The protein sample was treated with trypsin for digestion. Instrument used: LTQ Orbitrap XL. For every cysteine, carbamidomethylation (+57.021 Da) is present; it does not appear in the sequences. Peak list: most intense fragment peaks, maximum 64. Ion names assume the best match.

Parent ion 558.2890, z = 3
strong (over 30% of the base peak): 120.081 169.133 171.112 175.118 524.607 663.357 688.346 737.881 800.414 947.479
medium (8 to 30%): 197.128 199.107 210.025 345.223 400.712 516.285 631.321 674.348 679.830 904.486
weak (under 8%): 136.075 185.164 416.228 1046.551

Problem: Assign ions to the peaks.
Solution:
175.118 → y1
516.285 → y4
663.357 → y5
800.414 → y6
400.712 → y6^2
947.479 → y7
1046.551 → y8
631.321 → y10^2
688.346 → y11^2
737.881 → y12^2
524.607 → y13^3
199.107 → b2
679.830 → y11-NH3^2
171.112 → a2
169.133 → PV-CO internal
197.128 → PV internal
120.081 → imm F

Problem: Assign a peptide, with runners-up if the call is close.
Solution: TPVNSQVFHFNVQR
Estimated confidence: confident